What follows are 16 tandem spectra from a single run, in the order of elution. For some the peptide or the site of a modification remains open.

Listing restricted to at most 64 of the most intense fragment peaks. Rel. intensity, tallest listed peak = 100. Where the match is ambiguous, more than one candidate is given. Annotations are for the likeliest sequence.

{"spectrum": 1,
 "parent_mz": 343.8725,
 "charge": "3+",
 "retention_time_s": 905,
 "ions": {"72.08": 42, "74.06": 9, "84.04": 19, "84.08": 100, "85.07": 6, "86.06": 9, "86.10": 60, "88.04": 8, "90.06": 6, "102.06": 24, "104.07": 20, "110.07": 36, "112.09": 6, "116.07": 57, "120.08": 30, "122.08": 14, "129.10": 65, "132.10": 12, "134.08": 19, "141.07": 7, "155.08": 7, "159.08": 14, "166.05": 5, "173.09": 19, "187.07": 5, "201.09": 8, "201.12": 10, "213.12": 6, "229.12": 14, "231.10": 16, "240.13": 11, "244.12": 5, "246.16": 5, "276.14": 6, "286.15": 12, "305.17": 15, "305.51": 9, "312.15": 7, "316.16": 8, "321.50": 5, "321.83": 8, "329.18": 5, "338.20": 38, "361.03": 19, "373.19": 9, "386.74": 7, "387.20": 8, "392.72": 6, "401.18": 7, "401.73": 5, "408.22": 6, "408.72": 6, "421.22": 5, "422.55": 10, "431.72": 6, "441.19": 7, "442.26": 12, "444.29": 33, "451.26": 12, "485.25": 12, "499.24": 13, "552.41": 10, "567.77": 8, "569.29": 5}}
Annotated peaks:
444.29  y4
386.74  y7²⁺ +AEK
451.26  y8²⁺ +E
329.18  b3 +KEA
442.26  y8-H2O²⁺
240.13  b2-H2O
312.15  b3-NH3
441.19  b4-NH3
569.29  b5-NH3
338.20  p-NH3³⁺
72.08  immonium V
84.04  immonium E-H2O
84.08  immonium K-NH3
102.06  immonium E
112.09  immonium R-NH3
First choice: KEAEKVARV
Confidence: 99%
Not ruled out: nothing close
Monoisotopic mass: 1028.5978 Da | Explained intensity: 33% | Protein's organism: Homo sapiens

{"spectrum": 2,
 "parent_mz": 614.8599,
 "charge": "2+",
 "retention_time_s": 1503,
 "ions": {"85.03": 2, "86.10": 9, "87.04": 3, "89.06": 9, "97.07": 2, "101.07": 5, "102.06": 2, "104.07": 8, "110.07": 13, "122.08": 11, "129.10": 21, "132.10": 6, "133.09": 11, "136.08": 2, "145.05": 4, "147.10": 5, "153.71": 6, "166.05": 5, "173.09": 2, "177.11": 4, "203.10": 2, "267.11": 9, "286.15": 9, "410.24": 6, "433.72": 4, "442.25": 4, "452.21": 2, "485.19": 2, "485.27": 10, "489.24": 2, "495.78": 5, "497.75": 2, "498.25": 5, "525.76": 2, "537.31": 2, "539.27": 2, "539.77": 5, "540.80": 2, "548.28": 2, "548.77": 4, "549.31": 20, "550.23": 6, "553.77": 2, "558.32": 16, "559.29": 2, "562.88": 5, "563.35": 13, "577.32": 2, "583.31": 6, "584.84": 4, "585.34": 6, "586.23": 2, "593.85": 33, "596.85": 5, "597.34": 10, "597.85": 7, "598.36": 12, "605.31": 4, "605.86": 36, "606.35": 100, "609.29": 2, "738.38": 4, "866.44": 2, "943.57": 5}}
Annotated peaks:
132.10  y1 +L
943.57  y7
286.15  b2 +RE
442.25  b3 +R
598.36  b4 +R
485.27  b7²⁺ +ELE
549.31  b8²⁺ +K
540.80  b8-NH3²⁺
605.86  p-H2O²⁺
606.35  p-NH3²⁺
86.10  immonium L/I
102.06  immonium E
First choice: RERRELEKL
Confidence: 65%
Not ruled out: none of these - 35%

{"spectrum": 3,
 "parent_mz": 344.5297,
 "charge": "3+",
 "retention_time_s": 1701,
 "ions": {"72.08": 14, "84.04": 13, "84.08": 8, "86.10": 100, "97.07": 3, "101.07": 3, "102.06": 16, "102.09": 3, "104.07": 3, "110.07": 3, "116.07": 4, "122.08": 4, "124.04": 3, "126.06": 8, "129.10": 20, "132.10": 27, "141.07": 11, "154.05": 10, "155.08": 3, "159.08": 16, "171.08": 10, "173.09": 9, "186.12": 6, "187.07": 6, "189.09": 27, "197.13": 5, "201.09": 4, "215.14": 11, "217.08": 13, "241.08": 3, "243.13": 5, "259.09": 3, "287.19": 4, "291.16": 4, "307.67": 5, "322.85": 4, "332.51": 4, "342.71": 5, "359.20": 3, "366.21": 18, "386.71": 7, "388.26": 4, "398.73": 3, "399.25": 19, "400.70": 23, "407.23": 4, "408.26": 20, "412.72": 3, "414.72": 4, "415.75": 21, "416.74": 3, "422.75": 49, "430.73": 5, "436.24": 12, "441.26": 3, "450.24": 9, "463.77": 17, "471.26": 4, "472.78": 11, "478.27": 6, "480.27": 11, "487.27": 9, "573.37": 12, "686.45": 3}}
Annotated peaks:
132.10  y1 +L
388.26  y3 +KQ
573.37  y5 +GK
287.19  y5²⁺
686.45  y6 +I
408.26  y7²⁺ +E
472.78  y8²⁺ +E
217.08  b2 +SE
243.13  y2-NH3
399.25  y7-H2O²⁺
463.77  y8-H2O²⁺
189.09  a2
84.04  immonium E-H2O
84.08  immonium K-NH3
86.10  immonium L/I
101.07  immonium Q
102.06  immonium E
First choice: SEEIGKKQL
Confidence: 99%
Not ruled out: nothing close
Monoisotopic mass: 1030.5659 Da | Explained intensity: 44% | Protein's organism: Homo sapiens

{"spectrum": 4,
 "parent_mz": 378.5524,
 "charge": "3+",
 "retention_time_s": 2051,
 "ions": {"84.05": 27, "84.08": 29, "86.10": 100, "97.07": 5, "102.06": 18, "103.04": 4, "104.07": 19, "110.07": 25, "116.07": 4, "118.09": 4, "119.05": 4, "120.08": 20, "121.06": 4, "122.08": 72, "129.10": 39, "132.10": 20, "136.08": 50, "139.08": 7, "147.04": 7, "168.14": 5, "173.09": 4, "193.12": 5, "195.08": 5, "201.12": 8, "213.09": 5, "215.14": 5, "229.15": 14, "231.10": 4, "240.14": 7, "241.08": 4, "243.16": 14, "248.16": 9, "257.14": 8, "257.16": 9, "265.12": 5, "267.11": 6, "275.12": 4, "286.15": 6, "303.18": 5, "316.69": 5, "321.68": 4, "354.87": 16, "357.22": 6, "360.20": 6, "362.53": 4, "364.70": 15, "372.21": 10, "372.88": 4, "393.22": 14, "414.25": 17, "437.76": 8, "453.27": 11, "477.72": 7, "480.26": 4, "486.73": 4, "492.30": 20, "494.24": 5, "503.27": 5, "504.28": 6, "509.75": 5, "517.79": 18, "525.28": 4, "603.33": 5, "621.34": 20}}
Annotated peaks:
393.22  y3 +FRA
492.30  y4 +V
621.34  y5 +E
286.15  b2 +RE
414.25  b3 +K
257.16  b4²⁺ +V
321.68  b5²⁺ +E
603.33  y5-H2O
248.16  b4-H2O²⁺
372.88  p-NH3³⁺
84.05  immonium E-H2O
84.08  immonium K-NH3
102.06  immonium E
120.08  immonium F
First choice: REKVEVFRA
Confidence: 99%
Not ruled out: nothing close
Monoisotopic mass: 1132.6353 Da | Explained intensity: 25% | Protein's organism: Homo sapiens

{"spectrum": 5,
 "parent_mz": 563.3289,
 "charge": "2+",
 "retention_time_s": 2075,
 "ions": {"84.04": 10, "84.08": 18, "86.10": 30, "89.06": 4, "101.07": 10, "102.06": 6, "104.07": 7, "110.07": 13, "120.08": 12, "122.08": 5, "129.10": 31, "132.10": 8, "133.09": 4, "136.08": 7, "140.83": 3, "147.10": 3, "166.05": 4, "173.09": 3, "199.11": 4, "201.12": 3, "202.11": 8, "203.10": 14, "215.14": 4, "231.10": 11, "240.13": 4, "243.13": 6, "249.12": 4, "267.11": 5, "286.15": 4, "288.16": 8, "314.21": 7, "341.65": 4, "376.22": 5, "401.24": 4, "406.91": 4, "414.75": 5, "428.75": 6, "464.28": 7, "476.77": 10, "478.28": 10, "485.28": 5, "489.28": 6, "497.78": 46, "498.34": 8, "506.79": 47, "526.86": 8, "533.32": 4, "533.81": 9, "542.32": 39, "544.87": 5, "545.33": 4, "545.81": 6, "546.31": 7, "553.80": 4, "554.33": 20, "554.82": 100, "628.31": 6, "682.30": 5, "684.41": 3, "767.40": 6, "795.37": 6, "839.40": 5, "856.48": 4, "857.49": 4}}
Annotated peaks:
132.10  y1 +L
498.34  y4 +PIR
684.41  y6 +GE
485.28  y8²⁺ +ER
286.15  b2 +RE
628.31  b5 +RGE
497.78  b8²⁺ +PIR
476.77  y8-NH3²⁺
489.28  b8-NH3²⁺
554.33  p-H2O²⁺
554.82  p-NH3²⁺
84.04  immonium E-H2O
86.10  immonium L/I
102.06  immonium E
First choice: RERGEPIRL
Confidence: 95%
Not ruled out: nothing close
Monoisotopic mass: 1124.6414 Da | Explained intensity: 39% | Protein's organism: Homo sapiens

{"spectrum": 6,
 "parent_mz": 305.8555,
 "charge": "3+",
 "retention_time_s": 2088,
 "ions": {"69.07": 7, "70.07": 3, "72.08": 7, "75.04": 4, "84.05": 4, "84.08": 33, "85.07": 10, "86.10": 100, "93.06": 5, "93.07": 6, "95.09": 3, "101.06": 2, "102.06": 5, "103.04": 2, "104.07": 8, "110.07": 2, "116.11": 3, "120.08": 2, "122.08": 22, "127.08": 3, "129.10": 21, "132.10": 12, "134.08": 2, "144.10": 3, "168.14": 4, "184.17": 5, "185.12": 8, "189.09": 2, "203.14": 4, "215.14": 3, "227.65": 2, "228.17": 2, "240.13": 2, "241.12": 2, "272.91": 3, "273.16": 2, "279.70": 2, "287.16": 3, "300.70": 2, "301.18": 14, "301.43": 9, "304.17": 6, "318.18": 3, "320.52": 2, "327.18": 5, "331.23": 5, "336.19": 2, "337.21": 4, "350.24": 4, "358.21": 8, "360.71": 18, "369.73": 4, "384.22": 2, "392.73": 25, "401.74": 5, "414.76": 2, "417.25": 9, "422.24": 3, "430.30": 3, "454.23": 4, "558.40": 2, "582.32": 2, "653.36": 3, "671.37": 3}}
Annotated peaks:
132.10  y1 +L
203.14  y2 +A
331.23  y3 +K
430.30  y4 +V
558.40  y5 +K
279.70  y5²⁺
337.21  y6²⁺ +D
401.74  y7²⁺ +E
392.73  b7²⁺
384.22  b7-NH3²⁺
215.14  a2
72.08  immonium V
84.05  immonium E-H2O
84.08  immonium K-NH3
86.10  immonium L/I
102.06  immonium E
First choice: IEDKVKAL
Confidence: 65%
Not ruled out: LEDKVKAL - 30%

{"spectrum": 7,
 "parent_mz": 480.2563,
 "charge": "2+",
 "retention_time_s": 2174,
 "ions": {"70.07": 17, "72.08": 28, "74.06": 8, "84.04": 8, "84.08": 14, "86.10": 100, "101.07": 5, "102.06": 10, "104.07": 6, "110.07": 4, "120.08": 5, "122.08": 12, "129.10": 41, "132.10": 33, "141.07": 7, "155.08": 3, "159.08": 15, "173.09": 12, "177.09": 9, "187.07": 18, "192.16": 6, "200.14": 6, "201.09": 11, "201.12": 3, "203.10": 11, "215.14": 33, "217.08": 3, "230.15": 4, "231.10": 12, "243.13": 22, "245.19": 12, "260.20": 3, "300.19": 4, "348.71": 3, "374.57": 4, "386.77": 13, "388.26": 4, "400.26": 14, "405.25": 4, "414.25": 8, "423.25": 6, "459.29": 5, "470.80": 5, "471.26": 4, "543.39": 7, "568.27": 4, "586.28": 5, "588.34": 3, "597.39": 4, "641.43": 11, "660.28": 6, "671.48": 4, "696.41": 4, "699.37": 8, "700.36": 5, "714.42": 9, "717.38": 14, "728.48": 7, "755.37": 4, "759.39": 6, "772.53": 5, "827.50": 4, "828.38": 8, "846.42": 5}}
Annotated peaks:
132.10  y1 +L
388.26  y3 +KQ
459.29  y4 +A
230.15  y4²⁺
588.34  y5 +E
717.38  y6 +E
846.42  y7 +E
243.13  b2 +LE
700.36  b6
699.37  y6-H2O
215.14  a2
84.04  immonium E-H2O
84.08  immonium K-NH3
86.10  immonium L/I
101.07  immonium Q
102.06  immonium E
First choice: LEEEAKQL
Confidence: 98%
Not ruled out: nothing close
Monoisotopic mass: 958.4971 Da | Explained intensity: 40% | Protein's organism: Homo sapiens
Probably mixed in: GETKAKVLL (2+, m/z 479.80): b2 187.07, y2 245.19, y5 543.39, y6 671.48, b7 714.42, y7 772.53, b8 827.50

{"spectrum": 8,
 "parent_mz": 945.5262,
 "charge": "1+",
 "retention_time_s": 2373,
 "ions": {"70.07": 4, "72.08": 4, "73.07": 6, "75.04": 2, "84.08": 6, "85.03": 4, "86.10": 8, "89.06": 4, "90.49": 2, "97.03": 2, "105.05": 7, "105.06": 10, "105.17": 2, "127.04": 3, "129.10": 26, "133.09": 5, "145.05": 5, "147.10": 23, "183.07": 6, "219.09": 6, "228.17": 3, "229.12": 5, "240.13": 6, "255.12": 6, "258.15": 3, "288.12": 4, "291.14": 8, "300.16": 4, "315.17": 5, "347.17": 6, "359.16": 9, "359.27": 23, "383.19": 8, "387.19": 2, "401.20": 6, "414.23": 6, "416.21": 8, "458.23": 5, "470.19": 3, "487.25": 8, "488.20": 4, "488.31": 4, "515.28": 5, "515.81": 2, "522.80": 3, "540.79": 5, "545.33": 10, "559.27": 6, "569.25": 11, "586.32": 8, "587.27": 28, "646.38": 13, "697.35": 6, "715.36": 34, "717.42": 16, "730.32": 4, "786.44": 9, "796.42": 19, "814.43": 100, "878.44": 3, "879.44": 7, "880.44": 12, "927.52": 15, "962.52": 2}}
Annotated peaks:
359.27  y3 +KVL
488.31  y4 +E
545.33  y5 +G
646.38  y6 +T
717.42  y7 +A
229.12  b2 +VE
300.16  b3 +A
401.20  b4 +T
458.23  b5 +G
587.27  b6 +E
715.36  b7 +K
814.43  b8 +V
383.19  b4-H2O
569.25  b6-H2O
697.35  b7-H2O
796.42  b8-H2O
559.27  a6
786.44  a8
927.52  p-H2O
228.17  KV internal
240.13  EK-H2O internal
258.15  EK internal
288.12  TGE internal
315.17  GEK internal
359.16  EATG internal
414.23  GEKV internal
416.21  TGEK internal
72.08  immonium V
84.08  immonium K-NH3
86.10  immonium L/I
First choice: VEATGEKVL
Confidence: 99%
Not ruled out: nothing close
Monoisotopic mass: 944.5179 Da | Explained intensity: 65% | Protein's organism: Homo sapiens

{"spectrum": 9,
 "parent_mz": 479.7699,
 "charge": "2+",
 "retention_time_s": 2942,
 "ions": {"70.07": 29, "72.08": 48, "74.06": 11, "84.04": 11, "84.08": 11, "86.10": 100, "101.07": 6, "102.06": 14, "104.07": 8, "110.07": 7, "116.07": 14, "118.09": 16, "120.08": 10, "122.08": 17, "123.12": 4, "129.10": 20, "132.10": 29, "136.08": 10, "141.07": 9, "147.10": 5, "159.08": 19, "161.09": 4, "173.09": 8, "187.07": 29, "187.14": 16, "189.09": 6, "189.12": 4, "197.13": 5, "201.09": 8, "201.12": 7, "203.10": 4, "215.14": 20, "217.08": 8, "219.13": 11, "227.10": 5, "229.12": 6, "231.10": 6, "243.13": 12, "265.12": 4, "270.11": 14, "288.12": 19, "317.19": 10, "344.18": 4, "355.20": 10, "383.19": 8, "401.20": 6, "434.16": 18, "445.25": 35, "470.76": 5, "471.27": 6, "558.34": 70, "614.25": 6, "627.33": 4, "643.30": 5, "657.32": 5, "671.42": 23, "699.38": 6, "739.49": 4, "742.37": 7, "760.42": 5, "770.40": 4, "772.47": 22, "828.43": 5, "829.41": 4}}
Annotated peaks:
161.09  y2 +AA
317.19  y3 +R
445.25  y4 +Q
558.34  y5 +L
671.42  y6 +L
772.47  y7 +T
187.07  b2 +GE
288.12  b3 +T
401.20  b4 +L
270.11  b3-H2O
383.19  b4-H2O
159.08  a2
470.76  p-H2O²⁺
187.14  TL-CO internal
197.13  TL-H2O internal
203.10  ET-CO internal
215.14  TL internal
231.10  ET internal
344.18  ETL internal
74.06  immonium T
84.04  immonium E-H2O
86.10  immonium L/I
101.07  immonium Q
102.06  immonium E
First choice: GETLLQRAA
Confidence: 99%
Not ruled out: nothing close
Monoisotopic mass: 957.5243 Da | Explained intensity: 53%

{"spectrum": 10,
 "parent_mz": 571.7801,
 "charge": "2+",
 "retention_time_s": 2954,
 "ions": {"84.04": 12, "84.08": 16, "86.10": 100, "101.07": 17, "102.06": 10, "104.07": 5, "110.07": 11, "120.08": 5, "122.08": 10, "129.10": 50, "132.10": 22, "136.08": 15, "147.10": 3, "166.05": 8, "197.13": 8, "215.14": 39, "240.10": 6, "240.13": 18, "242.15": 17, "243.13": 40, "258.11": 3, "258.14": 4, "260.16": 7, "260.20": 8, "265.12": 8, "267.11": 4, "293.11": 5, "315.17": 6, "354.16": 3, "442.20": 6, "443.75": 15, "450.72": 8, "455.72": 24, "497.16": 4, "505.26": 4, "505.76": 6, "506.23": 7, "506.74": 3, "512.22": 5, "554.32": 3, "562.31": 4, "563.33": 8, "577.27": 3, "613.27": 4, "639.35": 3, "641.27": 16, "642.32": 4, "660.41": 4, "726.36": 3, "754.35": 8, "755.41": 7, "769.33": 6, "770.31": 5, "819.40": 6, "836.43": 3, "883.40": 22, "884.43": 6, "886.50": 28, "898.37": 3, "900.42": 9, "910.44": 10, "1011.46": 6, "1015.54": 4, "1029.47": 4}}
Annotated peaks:
132.10  y1 +L
260.16  y2 +Q
639.35  y5 +HIE
900.42  y7 +NM(ox)
450.72  y7²⁺
1029.47  y8 +E
243.13  b2 +LE
641.27  b5 +NM(ox)H
754.35  b6 +I
883.40  b7 +E
442.20  b7²⁺
1011.46  b8 +Q
506.23  b8²⁺
242.15  y2-H2O
836.43  y7-CH4SO
577.27  b5-CH4SO
819.40  b7-CH4SO
215.14  a2
613.27  a5
726.36  a6
240.10  EQ-H2O internal
258.11  EQ internal
84.04  immonium E-H2O
86.10  immonium L/I
101.07  immonium Q
102.06  immonium E
110.07  immonium H
First choice: LENM(ox)HIEQL
Confidence: 99%
Not ruled out: nothing close
Monoisotopic mass: 1141.5438 Da | Explained intensity: 54% | Protein's organism: Homo sapiens

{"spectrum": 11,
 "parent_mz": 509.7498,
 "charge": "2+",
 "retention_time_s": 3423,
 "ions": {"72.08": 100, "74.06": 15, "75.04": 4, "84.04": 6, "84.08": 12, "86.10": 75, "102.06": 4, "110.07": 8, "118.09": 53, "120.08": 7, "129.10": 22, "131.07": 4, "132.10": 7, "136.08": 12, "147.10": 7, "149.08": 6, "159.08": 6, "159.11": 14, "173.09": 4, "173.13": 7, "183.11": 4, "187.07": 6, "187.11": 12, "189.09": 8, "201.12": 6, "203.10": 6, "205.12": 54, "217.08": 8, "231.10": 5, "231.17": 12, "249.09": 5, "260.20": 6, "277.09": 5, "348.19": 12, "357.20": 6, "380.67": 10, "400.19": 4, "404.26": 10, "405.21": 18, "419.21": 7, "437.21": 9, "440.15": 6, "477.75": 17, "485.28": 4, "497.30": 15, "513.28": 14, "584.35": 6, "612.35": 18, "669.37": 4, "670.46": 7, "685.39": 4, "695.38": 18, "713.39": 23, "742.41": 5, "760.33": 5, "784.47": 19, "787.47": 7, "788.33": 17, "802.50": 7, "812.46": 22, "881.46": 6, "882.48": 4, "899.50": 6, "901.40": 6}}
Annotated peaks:
118.09  y1 +V
231.17  y2 +L
742.41  y6
277.09  b2 +M(ox)E
440.15  b3 +Y
788.33  b6 +KGY
249.09  a2
760.33  a6
477.75  p-CH4SO²⁺
72.08  immonium V
84.04  immonium E-H2O
84.08  immonium K-NH3
86.10  immonium L/I
102.06  immonium E
136.08  immonium Y
First choice: M(ox)EYKGYLV
Confidence: 98%
Not ruled out: nothing close
Monoisotopic mass: 1017.4841 Da | Explained intensity: 40% | Protein's organism: Homo sapiens

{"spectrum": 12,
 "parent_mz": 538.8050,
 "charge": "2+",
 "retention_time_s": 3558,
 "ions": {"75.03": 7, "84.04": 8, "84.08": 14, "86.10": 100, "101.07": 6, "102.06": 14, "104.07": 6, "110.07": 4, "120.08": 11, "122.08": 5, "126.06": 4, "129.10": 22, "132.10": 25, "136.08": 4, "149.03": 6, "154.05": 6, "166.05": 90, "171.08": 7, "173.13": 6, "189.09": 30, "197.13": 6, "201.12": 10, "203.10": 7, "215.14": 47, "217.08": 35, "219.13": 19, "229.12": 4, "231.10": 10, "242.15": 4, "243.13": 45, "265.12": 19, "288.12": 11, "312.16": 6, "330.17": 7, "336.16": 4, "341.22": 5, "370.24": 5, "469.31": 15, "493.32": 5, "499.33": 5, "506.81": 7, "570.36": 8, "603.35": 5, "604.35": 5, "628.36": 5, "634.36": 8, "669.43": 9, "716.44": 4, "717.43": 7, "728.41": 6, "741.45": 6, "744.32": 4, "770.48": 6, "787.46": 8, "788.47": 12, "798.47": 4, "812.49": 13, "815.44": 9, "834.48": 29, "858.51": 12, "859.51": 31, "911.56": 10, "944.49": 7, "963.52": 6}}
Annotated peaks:
166.05  y1 +M(ox)
265.12  y2 +V
336.16  y3 +A
634.36  y6 +KGI
834.48  y8 +SI
963.52  y9 +E
243.13  b2 +LE
330.17  b3 +S
628.36  b6 +IKG
741.45  b7 +I
812.49  b8 +A
911.56  b9 +V
201.12  y2-CH4SO
570.36  y6-CH4SO
770.48  y8-CH4SO
312.16  b3-H2O
215.14  a2
506.81  p-CH4SO²⁺
189.09  ES-CO internal
217.08  ES internal
242.15  GIA internal
341.22  GIAV internal
370.24  KGIA internal
84.04  immonium E-H2O
84.08  immonium K-NH3
86.10  immonium L/I
102.06  immonium E
First choice: LESIKGIAVM(ox)
Confidence: 99%
Not ruled out: nothing close
Monoisotopic mass: 1075.5947 Da | Explained intensity: 63% | Protein's organism: Homo sapiens

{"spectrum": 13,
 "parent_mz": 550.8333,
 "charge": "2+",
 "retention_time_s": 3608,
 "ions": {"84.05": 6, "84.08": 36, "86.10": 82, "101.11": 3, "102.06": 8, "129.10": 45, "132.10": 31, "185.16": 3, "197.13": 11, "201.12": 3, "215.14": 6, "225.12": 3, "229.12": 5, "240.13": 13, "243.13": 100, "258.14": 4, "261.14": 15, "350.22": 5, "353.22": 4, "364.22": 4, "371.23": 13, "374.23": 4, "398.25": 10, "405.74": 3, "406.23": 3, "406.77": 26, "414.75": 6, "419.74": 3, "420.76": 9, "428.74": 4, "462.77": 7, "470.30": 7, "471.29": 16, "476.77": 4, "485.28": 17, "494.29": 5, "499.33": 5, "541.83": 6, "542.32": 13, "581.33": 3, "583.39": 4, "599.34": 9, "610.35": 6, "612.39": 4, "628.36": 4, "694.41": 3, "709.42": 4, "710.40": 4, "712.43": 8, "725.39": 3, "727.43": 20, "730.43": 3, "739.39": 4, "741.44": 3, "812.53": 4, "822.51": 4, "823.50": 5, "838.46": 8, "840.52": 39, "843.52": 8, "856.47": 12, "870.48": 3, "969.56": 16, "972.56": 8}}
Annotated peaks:
132.10  y1 +L
261.14  y2 +E
374.23  y3 +I
730.43  y6 +KEV
843.52  y7 +I
972.56  y8 +E
258.14  b2 +KE
371.23  b3 +I
499.33  b4 +K
628.36  b5 +E
727.43  b6 +V
364.22  b6²⁺
840.52  b7 +I
420.76  b7²⁺
969.56  b8 +E
485.28  b8²⁺
243.13  y2-H2O
712.43  y6-H2O
240.13  b2-H2O
353.22  b3-H2O
610.35  b5-H2O
709.42  b6-H2O
710.40  b6-NH3
822.51  b7-H2O
823.50  b7-NH3
476.77  b8-NH3²⁺
101.11  a1
812.53  a7
541.83  p-H2O²⁺
542.32  p-NH3²⁺
201.12  EV-CO internal
229.12  EV internal
470.30  IKEV internal
84.05  immonium E-H2O
84.08  immonium K-NH3
86.10  immonium L/I
102.06  immonium E
First choice: KEIKEVIEL
Confidence: 99%
Not ruled out: nothing close
Monoisotopic mass: 1099.6489 Da | Explained intensity: 71% | Protein's organism: Homo sapiens

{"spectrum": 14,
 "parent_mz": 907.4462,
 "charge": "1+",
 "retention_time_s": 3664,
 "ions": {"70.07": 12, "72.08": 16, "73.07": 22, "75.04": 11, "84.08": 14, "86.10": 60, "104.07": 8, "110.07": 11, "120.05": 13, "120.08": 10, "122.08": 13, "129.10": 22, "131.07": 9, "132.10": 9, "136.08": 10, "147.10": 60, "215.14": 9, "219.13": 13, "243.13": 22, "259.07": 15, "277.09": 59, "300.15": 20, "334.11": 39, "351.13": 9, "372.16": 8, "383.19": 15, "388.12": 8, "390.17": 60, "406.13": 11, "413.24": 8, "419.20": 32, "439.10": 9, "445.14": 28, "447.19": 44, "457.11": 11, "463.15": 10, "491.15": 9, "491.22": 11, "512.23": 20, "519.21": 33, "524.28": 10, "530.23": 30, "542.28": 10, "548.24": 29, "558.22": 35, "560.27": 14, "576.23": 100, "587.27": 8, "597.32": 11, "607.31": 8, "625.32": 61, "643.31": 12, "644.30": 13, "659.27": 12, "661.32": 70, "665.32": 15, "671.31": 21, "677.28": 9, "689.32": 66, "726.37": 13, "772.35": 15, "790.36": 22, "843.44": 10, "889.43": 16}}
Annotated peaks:
219.13  y2 +TV
665.32  y6
243.13  b2 +LE
390.17  b3 +M(ox)
519.21  b4 +E
576.23  b5 +G
689.32  b6 +I
790.36  b7 +T
512.23  b5-CH4SO
558.22  b5-H2O
625.32  b6-CH4SO
671.31  b6-H2O
726.37  b7-CH4SO
772.35  b7-H2O
215.14  a2
491.22  a4
548.24  a5
661.32  a6
889.43  p-H2O
300.15  EGI internal
334.11  M(ox)EG internal
388.12  EM(ox)E-H2O internal
406.13  EM(ox)E internal
447.19  M(ox)EGI internal
463.15  EM(ox)EG internal
72.08  immonium V
86.10  immonium L/I
First choice: LEM(ox)EGITV
Confidence: 99%
Not ruled out: nothing close
Monoisotopic mass: 906.4368 Da | Explained intensity: 59% | Protein's organism: Homo sapiens

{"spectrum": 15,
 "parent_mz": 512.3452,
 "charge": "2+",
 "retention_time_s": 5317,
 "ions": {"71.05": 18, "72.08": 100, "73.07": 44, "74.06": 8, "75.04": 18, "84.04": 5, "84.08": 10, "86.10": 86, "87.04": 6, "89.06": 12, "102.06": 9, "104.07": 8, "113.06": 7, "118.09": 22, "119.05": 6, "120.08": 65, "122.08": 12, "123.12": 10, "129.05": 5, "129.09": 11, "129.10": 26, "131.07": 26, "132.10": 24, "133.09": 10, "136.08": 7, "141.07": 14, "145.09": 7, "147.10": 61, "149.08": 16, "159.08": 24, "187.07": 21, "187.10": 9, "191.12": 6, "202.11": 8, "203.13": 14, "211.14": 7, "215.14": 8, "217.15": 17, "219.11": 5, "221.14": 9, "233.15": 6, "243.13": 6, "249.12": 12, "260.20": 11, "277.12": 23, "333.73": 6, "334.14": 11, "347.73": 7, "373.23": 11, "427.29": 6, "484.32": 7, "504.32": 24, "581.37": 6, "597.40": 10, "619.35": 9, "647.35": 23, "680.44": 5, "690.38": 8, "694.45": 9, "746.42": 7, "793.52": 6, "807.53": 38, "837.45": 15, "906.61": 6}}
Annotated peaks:
118.09  y1 +V
217.15  y2 +V
427.29  y4 +PL
243.13  b2 +LE
484.32  b4 +KI
597.40  b5 +I
694.45  b6 +P
347.73  b6²⁺
807.53  b7 +L
906.61  b8 +V
215.14  a2
72.08  immonium V
84.04  immonium E-H2O
84.08  immonium K-NH3
86.10  immonium L/I
102.06  immonium E
First choice: LEKIIPLVV
Confidence: 99%
Not ruled out: nothing close
Monoisotopic mass: 1022.6740 Da | Explained intensity: 33% | Protein's organism: Homo sapiens
Probably mixed in: GEFADPFKL (2+, m/z 512.26): y1 132.10, b2 187.07, y2 260.20, b3 334.14, y4 504.32, y5 619.35, y6 690.38, y7 837.45

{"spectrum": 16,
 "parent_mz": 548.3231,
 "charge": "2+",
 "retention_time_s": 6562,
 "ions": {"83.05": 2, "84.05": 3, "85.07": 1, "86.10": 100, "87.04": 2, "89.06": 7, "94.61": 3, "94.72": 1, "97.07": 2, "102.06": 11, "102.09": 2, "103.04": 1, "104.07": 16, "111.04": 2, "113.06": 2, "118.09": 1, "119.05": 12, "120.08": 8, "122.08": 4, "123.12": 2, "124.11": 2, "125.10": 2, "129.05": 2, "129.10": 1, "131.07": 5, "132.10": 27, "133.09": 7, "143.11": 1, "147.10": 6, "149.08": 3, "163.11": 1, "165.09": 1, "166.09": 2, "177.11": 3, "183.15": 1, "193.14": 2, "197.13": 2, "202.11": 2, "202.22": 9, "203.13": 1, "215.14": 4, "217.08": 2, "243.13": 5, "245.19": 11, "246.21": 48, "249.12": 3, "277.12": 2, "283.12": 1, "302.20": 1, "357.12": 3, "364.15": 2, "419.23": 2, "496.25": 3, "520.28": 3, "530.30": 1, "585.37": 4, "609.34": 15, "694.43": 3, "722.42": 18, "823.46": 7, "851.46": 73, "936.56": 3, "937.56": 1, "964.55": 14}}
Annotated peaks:
132.10  y1 +L
245.19  y2 +I
496.25  b4
609.34  b5 +L
722.42  b6 +I
851.46  b7 +E
964.55  b8 +I
84.05  a1
694.43  a6
823.46  a7
215.14  IE-CO internal
243.13  IE internal
86.10  immonium L/I
102.06  immonium E
First choice: (pyro)-QERVLIEIL
Confidence: 95%
Not ruled out: nothing close
Monoisotopic mass: 1094.6336 Da | Explained intensity: 60% | Protein's organism: Homo sapiens

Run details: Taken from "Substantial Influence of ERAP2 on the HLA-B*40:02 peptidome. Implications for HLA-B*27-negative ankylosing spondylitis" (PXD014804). organism=Homo sapiens. Recorded for this sample: strain: HMy2.C1R transfected with HLA-B*40:02; material: B lymphoblastoid cells; extract: HLA class I-bound peptides (W6/32 immunoaffinity, acid elution). A protease was not used on the sample before the peptides were measured. How were the spectra acquired? On Q Exactive, using HCD.